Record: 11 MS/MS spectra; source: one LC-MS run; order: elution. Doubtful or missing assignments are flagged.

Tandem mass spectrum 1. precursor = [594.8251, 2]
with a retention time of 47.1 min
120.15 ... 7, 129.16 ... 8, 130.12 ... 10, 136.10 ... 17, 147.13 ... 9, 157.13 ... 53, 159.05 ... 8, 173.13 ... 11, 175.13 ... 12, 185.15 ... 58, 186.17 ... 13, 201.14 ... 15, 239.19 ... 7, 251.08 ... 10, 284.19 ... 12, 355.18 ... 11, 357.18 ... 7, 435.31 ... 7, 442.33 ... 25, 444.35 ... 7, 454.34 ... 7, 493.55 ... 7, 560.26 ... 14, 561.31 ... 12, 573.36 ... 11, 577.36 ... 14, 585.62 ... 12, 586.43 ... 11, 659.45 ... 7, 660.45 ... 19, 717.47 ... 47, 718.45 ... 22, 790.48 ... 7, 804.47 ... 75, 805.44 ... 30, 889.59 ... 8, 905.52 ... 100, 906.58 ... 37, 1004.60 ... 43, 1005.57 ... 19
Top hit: AIVTSGSMPVAR, high
Chemical formula: C50H89N15O16S
Specificity: one end was not made by the enzyme
Residues whose order the peaks leave open: A1-I2, P9-A11
Interpreted peaks:
120.15 ... 7 none, 129.16 ... 8 none, 130.12 ... 10 none, 136.10 ... 17 none, 147.13 ... 9 none, 157.13 ... 53 a2 or y1-H2O, 159.05 ... 8 none, 173.13 ... 11 none, 175.13 ... 12 y1, 185.15 ... 58 b2, 186.17 ... 13 none, 201.14 ... 15 none, 239.19 ... 7 none, 251.08 ... 10 none, 284.19 ... 12 b3, 355.18 ... 11 none, 357.18 ... 7 a4, 435.31 ... 7 none, 442.33 ... 25 y4, 444.35 ... 7 a5, 454.34 ... 7 b5-H2O, 493.55 ... 7 none, 560.26 ... 14 none, 561.31 ... 12 none, 573.36 ... 11 y5, 577.36 ... 14 none, 585.62 ... 12 none, 586.43 ... 11 none, 659.45 ... 7 none, 660.45 ... 19 y6, 717.47 ... 47 y7, 718.45 ... 22 y7 M+1, 790.48 ... 7 none, 804.47 ... 75 y8, 805.44 ... 30 y8 M+1, 889.59 ... 8 none, 905.52 ... 100 y9, 906.58 ... 37 y9 M+1, 1004.60 ... 43 y10, 1005.57 ... 19 y10 M+1

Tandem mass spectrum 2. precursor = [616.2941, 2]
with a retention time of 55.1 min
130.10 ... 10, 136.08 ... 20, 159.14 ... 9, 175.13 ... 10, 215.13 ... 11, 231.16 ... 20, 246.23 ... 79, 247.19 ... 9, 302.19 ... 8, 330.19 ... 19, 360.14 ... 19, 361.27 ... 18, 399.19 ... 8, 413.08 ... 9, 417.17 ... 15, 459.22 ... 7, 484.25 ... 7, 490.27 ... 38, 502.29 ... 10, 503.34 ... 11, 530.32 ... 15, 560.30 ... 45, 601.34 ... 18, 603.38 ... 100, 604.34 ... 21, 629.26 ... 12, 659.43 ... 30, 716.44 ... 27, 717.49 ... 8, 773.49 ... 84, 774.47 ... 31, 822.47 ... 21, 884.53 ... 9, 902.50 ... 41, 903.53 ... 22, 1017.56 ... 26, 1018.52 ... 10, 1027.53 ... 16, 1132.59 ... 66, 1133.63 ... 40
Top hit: VN[Deamidated]DEGIIEDAR, high
Chemical formula: C50H82N14O22
Residues whose order the peaks leave open: none
Interpreted peaks:
130.10 ... 10 none, 136.08 ... 20 none, 159.14 ... 9 none, 175.13 ... 10 y1, 215.13 ... 11 b2, 231.16 ... 20 none, 246.23 ... 79 y2, 247.19 ... 9 none, 302.19 ... 8 a3, 330.19 ... 19 b3, 360.14 ... 19 none, 361.27 ... 18 y3, 399.19 ... 8 none, 413.08 ... 9 none, 417.17 ... 15 none, 459.22 ... 7 b4, 484.25 ... 7 none, 490.27 ... 38 y4, 502.29 ... 10 none, 503.34 ... 11 none, 530.32 ... 15 none, 560.30 ... 45 none, 601.34 ... 18 a6, 603.38 ... 100 y5, 604.34 ... 21 y5 M+1, 629.26 ... 12 b6, 659.43 ... 30 none, 716.44 ... 27 y6, 717.49 ... 8 y6 M+1, 773.49 ... 84 y7, 774.47 ... 31 y7 M+1, 822.47 ... 21 none, 884.53 ... 9 y8-H2O, 902.50 ... 41 y8, 903.53 ... 22 y8 M+1, 1017.56 ... 26 y9, 1018.52 ... 10 y9 M+1, 1027.53 ... 16 none, 1132.59 ... 66 y10, 1133.63 ... 40 y10 M+1

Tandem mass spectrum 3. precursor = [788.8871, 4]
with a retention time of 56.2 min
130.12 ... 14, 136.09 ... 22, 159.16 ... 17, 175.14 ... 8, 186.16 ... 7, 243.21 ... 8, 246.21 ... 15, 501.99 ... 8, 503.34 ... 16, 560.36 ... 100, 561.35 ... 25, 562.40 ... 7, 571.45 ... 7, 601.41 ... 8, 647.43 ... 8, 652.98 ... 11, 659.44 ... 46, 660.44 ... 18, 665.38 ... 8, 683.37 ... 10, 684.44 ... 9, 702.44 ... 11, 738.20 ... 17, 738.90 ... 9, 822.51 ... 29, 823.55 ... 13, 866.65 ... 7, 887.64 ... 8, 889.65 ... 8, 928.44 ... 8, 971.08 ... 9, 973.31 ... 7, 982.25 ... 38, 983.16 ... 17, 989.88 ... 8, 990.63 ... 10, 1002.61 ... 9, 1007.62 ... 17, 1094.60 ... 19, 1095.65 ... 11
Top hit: NQQALEMLKPHQEPTLYGAN[Deamidated]GQTSTTHR via the M+1 peak, low
Interpreted peaks:
130.12 ... 14 none, 136.09 ... 22 Y immonium, 159.16 ... 17 none, 175.14 ... 8 y1, 186.16 ... 7 b3²⁺, 243.21 ... 8 b2, 246.21 ... 15 none, 501.99 ... 8 y9²⁺, 503.34 ... 16 y14³⁺, 560.36 ... 100 none, 561.35 ... 25 none, 562.40 ... 7 none, 571.45 ... 7 none, 601.41 ... 8 y5, 647.43 ... 8 y12²⁺, 652.98 ... 11 none, 659.44 ... 46 none, 660.44 ... 18 none, 665.38 ... 8 none, 683.37 ... 10 none, 684.44 ... 9 none, 702.44 ... 11 y6, 738.20 ... 17 none, 738.90 ... 9 none, 822.51 ... 29 none, 823.55 ... 13 none, 866.65 ... 7 y23³⁺, 887.64 ... 8 y8, 889.65 ... 8 none, 928.44 ... 8 b8, 971.08 ... 9 none, 973.31 ... 7 none, 982.25 ... 38 none, 983.16 ... 17 none, 989.88 ... 8 none, 990.63 ... 10 none, 1002.61 ... 9 y9, 1007.62 ... 17 none, 1094.60 ... 19 none, 1095.65 ... 11 none

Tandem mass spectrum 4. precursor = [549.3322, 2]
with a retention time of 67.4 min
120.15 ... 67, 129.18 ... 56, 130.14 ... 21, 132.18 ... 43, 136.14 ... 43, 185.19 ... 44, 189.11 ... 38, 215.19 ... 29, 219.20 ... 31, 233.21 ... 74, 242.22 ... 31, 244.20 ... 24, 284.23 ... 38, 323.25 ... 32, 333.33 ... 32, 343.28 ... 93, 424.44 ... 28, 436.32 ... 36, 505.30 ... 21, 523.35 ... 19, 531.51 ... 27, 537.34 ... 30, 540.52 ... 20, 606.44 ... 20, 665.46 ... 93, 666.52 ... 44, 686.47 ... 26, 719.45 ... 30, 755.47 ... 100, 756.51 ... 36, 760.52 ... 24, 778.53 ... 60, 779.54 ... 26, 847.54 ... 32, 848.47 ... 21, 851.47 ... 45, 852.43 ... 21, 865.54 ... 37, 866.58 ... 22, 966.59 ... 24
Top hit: KLTPPQISTL, high
Chemical formula: C50H88N12O15
Specificity: one end was not made by the enzyme
Residues whose order the peaks leave open: K1-L2
Interpreted peaks:
120.15 ... 67 none, 129.18 ... 56 none, 130.14 ... 21 none, 132.18 ... 43 y1, 136.14 ... 43 none, 185.19 ... 44 none, 189.11 ... 38 none, 215.19 ... 29 y2-H2O, 219.20 ... 31 none, 233.21 ... 74 y2, 242.22 ... 31 b2, 244.20 ... 24 none, 284.23 ... 38 none, 323.25 ... 32 none, 333.33 ... 32 b6²⁺, 343.28 ... 93 b3, 424.44 ... 28 b8-H2O²⁺, 436.32 ... 36 none, 505.30 ... 21 none, 523.35 ... 19 none, 531.51 ... 27 none, 537.34 ... 30 b5, 540.52 ... 20 parent-H2O²⁺, 606.44 ... 20 none, 665.46 ... 93 b6, 666.52 ... 44 b6 M+1, 686.47 ... 26 none, 719.45 ... 30 none, 755.47 ... 100 y7, 756.51 ... 36 y7 M+1, 760.52 ... 24 b7-H2O, 778.53 ... 60 b7, 779.54 ... 26 b7 M+1, 847.54 ... 32 b8-H2O, 848.47 ... 21 b8-H2O M+1, 851.47 ... 45 none, 852.43 ... 21 none, 865.54 ... 37 b8, 866.58 ... 22 b8 M+1, 966.59 ... 24 b9

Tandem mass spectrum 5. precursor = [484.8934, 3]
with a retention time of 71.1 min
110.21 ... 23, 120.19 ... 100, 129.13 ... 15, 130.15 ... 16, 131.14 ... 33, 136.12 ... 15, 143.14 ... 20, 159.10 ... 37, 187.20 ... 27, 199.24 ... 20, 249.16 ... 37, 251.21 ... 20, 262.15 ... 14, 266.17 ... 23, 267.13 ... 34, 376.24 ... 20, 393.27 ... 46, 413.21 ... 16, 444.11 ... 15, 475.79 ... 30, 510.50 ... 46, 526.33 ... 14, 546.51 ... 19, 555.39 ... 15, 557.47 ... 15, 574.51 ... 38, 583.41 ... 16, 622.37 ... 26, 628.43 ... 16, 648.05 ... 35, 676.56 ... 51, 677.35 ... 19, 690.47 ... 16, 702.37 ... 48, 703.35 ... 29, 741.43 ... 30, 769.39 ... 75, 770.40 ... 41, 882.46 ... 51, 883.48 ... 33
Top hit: TGFGAHLFNDW[Dioxidation]R, fairly high
Chemical formula: C66H89N19O19
Residues whose order the peaks leave open: G4-A5, N9-D10, W11-R12
Interpreted peaks:
110.21 ... 23 H immonium, 120.19 ... 100 F immonium, 129.13 ... 15 none, 130.15 ... 16 none, 131.14 ... 33 a2, 136.12 ... 15 none, 143.14 ... 20 none, 159.10 ... 37 b2, 187.20 ... 27 none, 199.24 ... 20 none, 249.16 ... 37 none, 251.21 ... 20 none, 262.15 ... 14 none, 266.17 ... 23 none, 267.13 ... 34 none, 376.24 ... 20 y2-NH3, 393.27 ... 46 y2, 413.21 ... 16 none, 444.11 ... 15 none, 475.79 ... 30 none, 510.50 ... 46 y7²⁺, 526.33 ... 14 none, 546.51 ... 19 none, 555.39 ... 15 none, 557.47 ... 15 none, 574.51 ... 38 y9²⁺, 583.41 ... 16 none, 622.37 ... 26 y4, 628.43 ... 16 none, 648.05 ... 35 y10²⁺, 676.56 ... 51 y11²⁺, 677.35 ... 19 none, 690.47 ... 16 none, 702.37 ... 48 none, 703.35 ... 29 none, 741.43 ... 30 none, 769.39 ... 75 y5, 770.40 ... 41 y5 M+1, 882.46 ... 51 y6, 883.48 ... 33 y6 M+1

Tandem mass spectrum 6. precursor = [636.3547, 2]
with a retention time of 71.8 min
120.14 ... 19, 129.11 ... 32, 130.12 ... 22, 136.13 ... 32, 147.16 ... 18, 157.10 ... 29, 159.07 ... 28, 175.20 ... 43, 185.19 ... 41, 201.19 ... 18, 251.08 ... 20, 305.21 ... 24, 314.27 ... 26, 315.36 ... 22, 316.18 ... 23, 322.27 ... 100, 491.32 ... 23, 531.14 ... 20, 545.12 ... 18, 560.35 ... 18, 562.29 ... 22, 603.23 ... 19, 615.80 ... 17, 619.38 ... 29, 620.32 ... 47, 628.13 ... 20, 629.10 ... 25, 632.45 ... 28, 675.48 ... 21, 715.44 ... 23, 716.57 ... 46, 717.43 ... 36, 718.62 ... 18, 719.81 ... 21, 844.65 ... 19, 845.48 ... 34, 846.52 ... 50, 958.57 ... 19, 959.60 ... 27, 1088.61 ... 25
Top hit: LAELEAEVLQR via the M+1 peak, fairly high
Chemical formula: C55H95N15O19
Residues whose order the peaks leave open: L1-A2, A6-Q10
Interpreted peaks:
120.14 ... 19 none, 129.11 ... 32 none, 130.12 ... 22 none, 136.13 ... 32 none, 147.16 ... 18 none, 157.10 ... 29 a2 or y1-H2O, 159.07 ... 28 none, 175.20 ... 43 y1, 185.19 ... 41 b2, 201.19 ... 18 none, 251.08 ... 20 none, 305.21 ... 24 none, 314.27 ... 26 b3, 315.36 ... 22 none, 316.18 ... 23 none, 322.27 ... 100 none, 491.32 ... 23 none, 531.14 ... 20 none, 545.12 ... 18 none, 560.35 ... 18 none, 562.29 ... 22 none, 603.23 ... 19 none, 615.80 ... 17 none, 619.38 ... 29 none, 620.32 ... 47 none, 628.13 ... 20 none, 629.10 ... 25 none, 632.45 ... 28 none, 675.48 ... 21 none, 715.44 ... 23 y6, 716.57 ... 46 none, 717.43 ... 36 none, 718.62 ... 18 none, 719.81 ... 21 none, 844.65 ... 19 y7, 845.48 ... 34 none, 846.52 ... 50 none, 958.57 ... 19 none, 959.60 ... 27 none, 1088.61 ... 25 none

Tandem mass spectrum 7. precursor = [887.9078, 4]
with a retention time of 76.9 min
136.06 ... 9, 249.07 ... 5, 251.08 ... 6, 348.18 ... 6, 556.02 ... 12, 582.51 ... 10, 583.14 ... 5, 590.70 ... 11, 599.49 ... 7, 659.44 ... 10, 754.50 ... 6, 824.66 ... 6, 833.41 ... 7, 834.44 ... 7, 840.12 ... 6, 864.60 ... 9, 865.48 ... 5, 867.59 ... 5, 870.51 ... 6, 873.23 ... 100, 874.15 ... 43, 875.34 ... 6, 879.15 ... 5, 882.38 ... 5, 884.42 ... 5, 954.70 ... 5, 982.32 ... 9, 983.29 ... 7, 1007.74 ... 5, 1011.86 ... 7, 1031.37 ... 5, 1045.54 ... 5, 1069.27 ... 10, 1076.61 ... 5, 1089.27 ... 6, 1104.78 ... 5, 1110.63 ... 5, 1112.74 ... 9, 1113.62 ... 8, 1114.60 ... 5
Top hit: LFNHLENNQSQSN[Deamidated]GGYPPYNVELVDENHYR, low or LFNHLENNQSQSNGGYPPYN[Deamidated]VELVDENHYR, very low or LFNHLENNQSQSNGGYPPYNVELVDEN[Deamidated]HYR, very low
Interpreted peaks for the leading candidate:
136.06 ... 9 Y immonium, 249.07 ... 5 none, 251.08 ... 6 none, 348.18 ... 6 none, 556.02 ... 12 b9²⁺, 582.51 ... 10 none, 583.14 ... 5 none, 590.70 ... 11 none, 599.49 ... 7 b10²⁺, 659.44 ... 10 none, 754.50 ... 6 b6, 824.66 ... 6 y13²⁺, 833.41 ... 7 y6, 834.44 ... 7 none, 840.12 ... 6 none, 864.60 ... 9 none, 865.48 ... 5 none, 867.59 ... 5 none, 870.51 ... 6 none, 873.23 ... 100 y14²⁺, 874.15 ... 43 none, 875.34 ... 6 none, 879.15 ... 5 none, 882.38 ... 5 none, 884.42 ... 5 none, 954.70 ... 5 none, 982.32 ... 9 b8, 983.29 ... 7 none, 1007.74 ... 5 none, 1011.86 ... 7 y17²⁺, 1031.37 ... 5 none, 1045.54 ... 5 y8, 1069.27 ... 10 y18²⁺, 1076.61 ... 5 none, 1089.27 ... 6 none, 1104.78 ... 5 none, 1110.63 ... 5 b9, 1112.74 ... 9 y19²⁺, 1113.62 ... 8 none, 1114.60 ... 5 none

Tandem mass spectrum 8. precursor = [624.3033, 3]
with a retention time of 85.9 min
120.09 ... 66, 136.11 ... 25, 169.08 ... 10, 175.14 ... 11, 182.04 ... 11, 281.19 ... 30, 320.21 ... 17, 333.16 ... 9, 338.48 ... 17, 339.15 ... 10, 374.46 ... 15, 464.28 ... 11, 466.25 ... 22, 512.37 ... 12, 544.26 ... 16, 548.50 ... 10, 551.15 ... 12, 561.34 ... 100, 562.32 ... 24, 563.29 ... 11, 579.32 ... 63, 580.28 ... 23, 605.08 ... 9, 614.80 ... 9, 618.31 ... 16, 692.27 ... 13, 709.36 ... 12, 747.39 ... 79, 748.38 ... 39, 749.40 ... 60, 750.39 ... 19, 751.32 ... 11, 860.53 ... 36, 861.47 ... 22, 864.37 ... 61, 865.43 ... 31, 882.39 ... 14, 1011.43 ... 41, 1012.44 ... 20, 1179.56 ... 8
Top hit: HAEQLPALFN[Deamidated]GMPMGTR, fairly high
Chemical formula: C81H127N23O24S2
Residues whose order the peaks leave open: H1-Q4, P6-A7, G15-T16
Interpreted peaks:
120.09 ... 66 F immonium, 136.11 ... 25 none, 169.08 ... 10 none, 175.14 ... 11 y1, 182.04 ... 11 none, 281.19 ... 30 y5²⁺, 320.21 ... 17 b3-H2O, 333.16 ... 9 y3, 338.48 ... 17 none, 339.15 ... 10 none, 374.46 ... 15 b7²⁺, 464.28 ... 11 y4, 466.25 ... 22 b4, 512.37 ... 12 none, 544.26 ... 16 y5-NH3, 548.50 ... 10 none, 551.15 ... 12 none, 561.34 ... 100 y5, 562.32 ... 24 none, 563.29 ... 11 none, 579.32 ... 63 b5, 580.28 ... 23 b5 M+1, 605.08 ... 9 none, 614.80 ... 9 none, 618.31 ... 16 parent-H2O³⁺, 692.27 ... 13 y6, 709.36 ... 12 none, 747.39 ... 79 b7, 748.38 ... 39 b7 M+1, 749.40 ... 60 y7, 750.39 ... 19 y7 M+1, 751.32 ... 11 none, 860.53 ... 36 b8, 861.47 ... 22 b8 M+1, 864.37 ... 61 y8, 865.43 ... 31 y8 M+1, 882.39 ... 14 none, 1011.43 ... 41 y9, 1012.44 ... 20 y9 M+1, 1179.56 ... 8 b11

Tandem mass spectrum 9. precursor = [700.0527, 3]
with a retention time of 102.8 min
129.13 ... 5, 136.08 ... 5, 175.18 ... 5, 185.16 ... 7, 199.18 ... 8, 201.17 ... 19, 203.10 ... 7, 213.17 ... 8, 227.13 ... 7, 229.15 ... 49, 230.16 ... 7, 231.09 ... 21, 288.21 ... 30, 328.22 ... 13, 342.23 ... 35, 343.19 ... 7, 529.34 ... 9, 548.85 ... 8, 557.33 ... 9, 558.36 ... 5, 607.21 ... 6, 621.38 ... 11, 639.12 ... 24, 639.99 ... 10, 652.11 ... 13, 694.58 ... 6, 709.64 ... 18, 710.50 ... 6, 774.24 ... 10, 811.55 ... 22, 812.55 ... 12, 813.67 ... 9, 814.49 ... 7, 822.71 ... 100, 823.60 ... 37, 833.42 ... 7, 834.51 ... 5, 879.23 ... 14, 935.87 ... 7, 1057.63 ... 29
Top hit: VELLPEN[Deamidated]SEFKPIVVDLR, fairly high
Chemical formula: C96H156N22O30
Residues whose order the peaks leave open: V1-E2, S8-K11, P12-D16
Interpreted peaks:
129.13 ... 5 none, 136.08 ... 5 none, 175.18 ... 5 y1, 185.16 ... 7 none, 199.18 ... 8 none, 201.17 ... 19 a2, 203.10 ... 7 none, 213.17 ... 8 none, 227.13 ... 7 none, 229.15 ... 49 b2, 230.16 ... 7 none, 231.09 ... 21 none, 288.21 ... 30 y2, 328.22 ... 13 none, 342.23 ... 35 b3, 343.19 ... 7 none, 529.34 ... 9 none, 548.85 ... 8 y14³⁺, 557.33 ... 9 none, 558.36 ... 5 none, 607.21 ... 6 none, 621.38 ... 11 none, 639.12 ... 24 none, 639.99 ... 10 none, 652.11 ... 13 y11²⁺, 694.58 ... 6 none, 709.64 ... 18 y12²⁺, 710.50 ... 6 none, 774.24 ... 10 y13²⁺, 811.55 ... 22 y7, 812.55 ... 12 y7 M+1, 813.67 ... 9 none, 814.49 ... 7 none, 822.71 ... 100 y14²⁺, 823.60 ... 37 none, 833.42 ... 7 none, 834.51 ... 5 none, 879.23 ... 14 y15²⁺, 935.87 ... 7 y16²⁺, 1057.63 ... 29 none

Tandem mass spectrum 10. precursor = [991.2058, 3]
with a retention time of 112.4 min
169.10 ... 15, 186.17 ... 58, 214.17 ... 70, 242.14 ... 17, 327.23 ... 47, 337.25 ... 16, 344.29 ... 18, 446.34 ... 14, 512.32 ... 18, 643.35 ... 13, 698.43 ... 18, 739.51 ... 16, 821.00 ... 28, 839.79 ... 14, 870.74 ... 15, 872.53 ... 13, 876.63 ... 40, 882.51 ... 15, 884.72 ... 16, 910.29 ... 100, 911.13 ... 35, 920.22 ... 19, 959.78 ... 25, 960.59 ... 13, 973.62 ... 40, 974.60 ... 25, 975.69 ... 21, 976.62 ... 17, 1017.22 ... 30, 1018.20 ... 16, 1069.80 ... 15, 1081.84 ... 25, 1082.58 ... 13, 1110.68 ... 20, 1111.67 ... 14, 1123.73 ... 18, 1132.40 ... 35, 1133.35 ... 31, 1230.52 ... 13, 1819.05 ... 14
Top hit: NVLQGPVTEDVPASVLQLHPSLMVIADK via the M+1 peak, fairly high
Chemical formula: C132H220N34O41S
Residues whose order the peaks leave open: N1-V2, P6-V7, P12-L18, S21-V24, I25-K28
Interpreted peaks:
169.10 ... 15 none, 186.17 ... 58 a2, 214.17 ... 70 b2, 242.14 ... 17 none, 327.23 ... 47 b3, 337.25 ... 16 none, 344.29 ... 18 none, 446.34 ... 14 y4, 512.32 ... 18 b5, 643.35 ... 13 none, 698.43 ... 18 none, 739.51 ... 16 none, 821.00 ... 28 none, 839.79 ... 14 y24³⁺, 870.74 ... 15 none, 872.53 ... 13 none, 876.63 ... 40 y8, 882.51 ... 15 y25³⁺, 884.72 ... 16 none, 910.29 ... 100 y17²⁺, 911.13 ... 35 none, 920.22 ... 19 y26³⁺, 959.78 ... 25 y18²⁺, 960.59 ... 13 none, 973.62 ... 40 y9, 974.60 ... 25 y9 M+1, 975.69 ... 21 none, 976.62 ... 17 none, 1017.22 ... 30 y19²⁺, 1018.20 ... 16 none, 1069.80 ... 15 none, 1081.84 ... 25 y20²⁺, 1082.58 ... 13 b21-H2O²⁺, 1110.68 ... 20 y10, 1111.67 ... 14 y10 M+1, 1123.73 ... 18 none, 1132.40 ... 35 y21²⁺, 1133.35 ... 31 none, 1230.52 ... 13 y23²⁺, 1819.05 ... 14 y17

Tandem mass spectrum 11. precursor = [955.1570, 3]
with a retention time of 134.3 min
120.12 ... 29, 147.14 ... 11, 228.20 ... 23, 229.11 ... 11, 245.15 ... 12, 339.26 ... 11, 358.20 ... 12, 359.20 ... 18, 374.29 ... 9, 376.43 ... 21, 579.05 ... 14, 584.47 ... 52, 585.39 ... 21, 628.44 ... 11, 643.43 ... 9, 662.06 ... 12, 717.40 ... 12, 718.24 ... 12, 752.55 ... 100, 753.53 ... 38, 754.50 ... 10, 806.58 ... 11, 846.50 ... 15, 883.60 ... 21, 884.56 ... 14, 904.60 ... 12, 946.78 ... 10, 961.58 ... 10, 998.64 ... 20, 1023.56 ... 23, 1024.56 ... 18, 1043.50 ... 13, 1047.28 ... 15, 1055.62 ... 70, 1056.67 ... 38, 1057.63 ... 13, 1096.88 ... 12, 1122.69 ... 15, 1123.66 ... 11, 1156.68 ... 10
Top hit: EGLFQAAEGGTLFLDEIGDM[Oxidation]PAPLQVK via the M+1 peak, low
Interpreted peaks:
120.12 ... 29 F immonium, 147.14 ... 11 y1, 228.20 ... 23 y2-H2O, 229.11 ... 11 none, 245.15 ... 12 none, 339.26 ... 11 none, 358.20 ... 12 none, 359.20 ... 18 none, 374.29 ... 9 y3, 376.43 ... 21 none, 579.05 ... 14 none, 584.47 ... 52 y5, 585.39 ... 21 y5 M+1, 628.44 ... 11 b6-H2O, 643.43 ... 9 none, 662.06 ... 12 none, 717.40 ... 12 b7, 718.24 ... 12 none, 752.55 ... 100 y7, 753.53 ... 38 y7 M+1, 754.50 ... 10 none, 806.58 ... 11 none, 846.50 ... 15 b8, 883.60 ... 21 none, 884.56 ... 14 none, 904.60 ... 12 none, 946.78 ... 10 none, 961.58 ... 10 none, 998.64 ... 20 none, 1023.56 ... 23 none, 1024.56 ... 18 none, 1043.50 ... 13 b11-H2O, 1047.28 ... 15 b20-H2O²⁺, 1055.62 ... 70 b20²⁺, 1056.67 ... 38 none, 1057.63 ... 13 none, 1096.88 ... 12 none, 1122.69 ... 15 none, 1123.66 ... 11 none, 1156.68 ... 10 b12-H2O

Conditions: The digesting enzyme was trypsin. Setup: Orbitrap Fusion, HCD. Fragments were measured at unit resolution, so match them within 0.5 m/z.